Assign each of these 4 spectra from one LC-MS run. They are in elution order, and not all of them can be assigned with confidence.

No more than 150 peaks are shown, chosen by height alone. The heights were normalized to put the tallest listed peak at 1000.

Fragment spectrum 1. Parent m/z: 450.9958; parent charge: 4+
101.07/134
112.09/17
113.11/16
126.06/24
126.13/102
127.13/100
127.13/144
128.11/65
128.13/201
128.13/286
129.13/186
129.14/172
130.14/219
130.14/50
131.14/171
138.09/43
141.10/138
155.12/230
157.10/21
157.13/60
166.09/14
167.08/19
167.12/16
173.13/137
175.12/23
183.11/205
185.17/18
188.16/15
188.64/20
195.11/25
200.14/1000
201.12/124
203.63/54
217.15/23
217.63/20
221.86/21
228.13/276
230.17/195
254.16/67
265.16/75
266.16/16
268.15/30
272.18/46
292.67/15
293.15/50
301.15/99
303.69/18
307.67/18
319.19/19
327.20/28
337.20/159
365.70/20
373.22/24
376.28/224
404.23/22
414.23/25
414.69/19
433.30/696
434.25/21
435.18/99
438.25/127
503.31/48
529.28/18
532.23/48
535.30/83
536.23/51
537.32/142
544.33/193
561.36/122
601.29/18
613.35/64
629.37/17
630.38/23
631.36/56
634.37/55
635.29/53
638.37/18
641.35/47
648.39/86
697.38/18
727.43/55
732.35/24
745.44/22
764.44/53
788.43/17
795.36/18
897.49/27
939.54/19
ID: (ac)-AGPRPVVLS(ph)GPSGAGK(tmt)
Estimated confidence: 0.85
Fragment assignments: 376.28 [y1], 188.64 [y1^2+], 433.30 [y2], 217.15 [y2^2+], 561.36 [y4], 648.39 [y5], 745.44 [y6], 373.22 [y6^2+], 544.33 [y4-NH3], 630.38 [y5-H2O], 631.36 [y5-NH3], 727.43 [y6-H2O], 112.09 [imm. R-NH3], 230.17 [cleaved tag], 126.13 [reporter], 127.13 [reporter], 127.13 [reporter], 128.13 [reporter], 128.13 [reporter], 129.13 [reporter], 129.14 [reporter], 130.14 [reporter], 130.14 [reporter], 131.14 [reporter]

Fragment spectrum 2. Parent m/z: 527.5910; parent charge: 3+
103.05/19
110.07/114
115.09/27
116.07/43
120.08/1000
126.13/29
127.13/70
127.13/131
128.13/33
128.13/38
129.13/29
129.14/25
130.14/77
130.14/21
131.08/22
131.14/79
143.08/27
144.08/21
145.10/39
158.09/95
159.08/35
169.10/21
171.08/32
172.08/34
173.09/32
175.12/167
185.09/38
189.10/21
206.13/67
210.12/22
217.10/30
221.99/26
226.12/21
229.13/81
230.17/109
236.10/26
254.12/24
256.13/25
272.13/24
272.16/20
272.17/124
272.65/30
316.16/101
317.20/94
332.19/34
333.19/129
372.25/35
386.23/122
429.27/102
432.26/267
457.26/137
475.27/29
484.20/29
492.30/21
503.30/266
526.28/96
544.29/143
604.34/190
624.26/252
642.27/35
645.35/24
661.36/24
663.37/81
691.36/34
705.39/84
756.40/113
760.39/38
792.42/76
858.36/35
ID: (tmt)-SS(ph)ASFSTTAVSAR
Estimated confidence: 0.85
Also possible: (tmt)-SSAS(ph)FSTTAVSAR - 0.15
Fragment assignments, assuming the first: 175.12 [y1], 333.19 [y3], 432.26 [y4], 503.30 [y5], 604.34 [y6], 705.39 [y7], 792.42 [y8], 317.20 [b1], 484.20 [b2], 642.27 [b4], 158.09 [y1-NH3], 229.13 [y2-NH3], 316.16 [y3-NH3], 386.23 [b2-H3PO4], 457.26 [b3-H3PO4], 544.29 [b4-H3PO4], 624.26 [b4-H2O], 691.36 [b5-H3PO4], 858.36 [b6-H2O], 131.08 [int(AS-CO)], 145.10 [int(TA-CO)], 159.08 [int(AS)], 173.09 [int(TA)], 272.16 [int(TAV)], 120.08 [imm. F], 230.17 [cleaved tag], 126.13 [reporter], 127.13 [reporter], 127.13 [reporter], 128.13 [reporter], 128.13 [reporter], 129.13 [reporter], 129.14 [reporter], 130.14 [reporter], 130.14 [reporter], 131.14 [reporter]

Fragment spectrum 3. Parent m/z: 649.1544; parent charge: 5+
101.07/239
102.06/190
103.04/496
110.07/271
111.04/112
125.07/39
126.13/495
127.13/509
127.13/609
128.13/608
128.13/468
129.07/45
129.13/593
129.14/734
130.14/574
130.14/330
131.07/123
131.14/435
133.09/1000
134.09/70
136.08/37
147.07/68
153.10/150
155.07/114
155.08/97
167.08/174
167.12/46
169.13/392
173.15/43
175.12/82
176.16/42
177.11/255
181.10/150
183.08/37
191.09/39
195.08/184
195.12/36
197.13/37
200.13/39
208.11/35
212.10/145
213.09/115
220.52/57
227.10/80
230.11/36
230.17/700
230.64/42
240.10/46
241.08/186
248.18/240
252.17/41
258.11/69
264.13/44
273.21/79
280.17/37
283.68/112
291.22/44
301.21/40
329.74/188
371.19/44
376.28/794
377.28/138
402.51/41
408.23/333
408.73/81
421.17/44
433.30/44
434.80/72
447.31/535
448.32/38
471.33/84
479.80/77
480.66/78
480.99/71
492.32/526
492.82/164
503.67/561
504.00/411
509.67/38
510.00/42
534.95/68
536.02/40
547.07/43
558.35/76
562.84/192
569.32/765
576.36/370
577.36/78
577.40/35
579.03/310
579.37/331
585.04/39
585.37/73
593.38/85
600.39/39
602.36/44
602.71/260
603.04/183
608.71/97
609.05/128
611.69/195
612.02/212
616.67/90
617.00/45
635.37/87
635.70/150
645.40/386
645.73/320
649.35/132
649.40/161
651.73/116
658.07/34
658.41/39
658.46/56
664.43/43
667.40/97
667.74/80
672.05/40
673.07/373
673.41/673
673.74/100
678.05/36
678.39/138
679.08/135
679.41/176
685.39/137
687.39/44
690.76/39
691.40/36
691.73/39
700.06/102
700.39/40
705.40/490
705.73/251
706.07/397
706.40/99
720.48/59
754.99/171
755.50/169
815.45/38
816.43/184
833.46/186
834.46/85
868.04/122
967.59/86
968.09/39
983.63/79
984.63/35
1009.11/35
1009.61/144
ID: (tmt)-AK(tmt)PLDVK(tmt)S(ph)PEAQT(ph)PVQEEAK(tmt)
Estimated confidence: 0.99
Fragment assignments: 376.28 [y1], 447.31 [y2], 576.36 [y3], 705.40 [y4], 833.46 [y5], 301.21 [b1], 658.46 [b2], 329.74 [b2^2+], 434.80 [b4^2+], 983.63 [b5], 492.32 [b5^2+], 720.48 [b7^2+], 480.66 [b7^3+], 611.69 [b10^3+], 635.37 [b11^3+], 678.05 [b12^3+], 558.35 [y3-H2O], 280.17 [y3-NH3^2+], 687.39 [y4-H2O], 815.45 [y5-H2O], 816.43 [y5-NH3], 408.23 [y5-H2O^2+], 754.99 [b8-H3PO4^2+], 868.04 [b10-H3PO4^2+], 967.59 [b12-H3PO4^2+], 273.21 [a1], 101.07 [imm. Q], 102.06 [imm. E], 230.17 [cleaved tag], 126.13 [reporter], 127.13 [reporter], 127.13 [reporter], 128.13 [reporter], 128.13 [reporter], 129.13 [reporter], 129.14 [reporter], 130.14 [reporter], 130.14 [reporter], 131.14 [reporter], 377.28 [y1 M+1], 408.73 [y5-H2O^2+ M+1], 448.32 [y2 M+1], 480.99 [b7^3+ M+1], 492.82 [b5^2+ M+1], 577.36 [y3 M+1], 612.02 [b10^3+ M+1], 635.70 [b11^3+ M+1], 706.40 [y4 M+1], 755.50 [b8-H3PO4^2+ M+1], 834.46 [y5 M+1], 968.09 [b12-H3PO4^2+ M+1], 984.63 [b5 M+1]

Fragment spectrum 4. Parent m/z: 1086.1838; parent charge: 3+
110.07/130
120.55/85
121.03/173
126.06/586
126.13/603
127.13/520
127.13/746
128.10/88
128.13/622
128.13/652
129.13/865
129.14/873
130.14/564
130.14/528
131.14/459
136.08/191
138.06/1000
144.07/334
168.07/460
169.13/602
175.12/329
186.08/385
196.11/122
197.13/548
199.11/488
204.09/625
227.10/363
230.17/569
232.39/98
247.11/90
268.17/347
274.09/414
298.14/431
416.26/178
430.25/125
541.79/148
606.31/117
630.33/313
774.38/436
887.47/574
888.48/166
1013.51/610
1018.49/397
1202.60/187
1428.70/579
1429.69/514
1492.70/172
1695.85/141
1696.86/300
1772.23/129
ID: (tmt)-AEAESGLGS(ph)PTSTPVAPEALSSEM(ox)SELGAR
Estimated confidence: 0.80
Fragment assignments: 175.12 [y1], 416.26 [y4], 1492.70 [y14], 430.25 [b2], 630.33 [b4], 774.38 [b6], 887.47 [b7], 1018.49 [y10-CH4SO], 1202.60 [y12-CH4SO], 1428.70 [y14-CH4SO], 1013.51 [b9-H3PO4], 268.17 [int(PVA)], 298.14 [int(APE)], 230.17 [cleaved tag], 126.13 [reporter], 127.13 [reporter], 127.13 [reporter], 128.13 [reporter], 128.13 [reporter], 129.13 [reporter], 129.14 [reporter], 130.14 [reporter], 130.14 [reporter], 131.14 [reporter], 888.48 [b7 M+1], 1429.69 [y14-CH4SO M+1]

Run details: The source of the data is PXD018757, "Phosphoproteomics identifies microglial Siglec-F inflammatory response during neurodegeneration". Species of origin: Mus musculus. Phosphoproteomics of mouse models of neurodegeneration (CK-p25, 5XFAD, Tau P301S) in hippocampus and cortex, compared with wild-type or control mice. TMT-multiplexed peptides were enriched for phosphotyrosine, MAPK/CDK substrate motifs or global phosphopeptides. Experimental condition: method: TMT labelled, phosphopeptide enrichment, LC-MS/MS. The protease used was trypsin. Method used for fragmentation: HCD.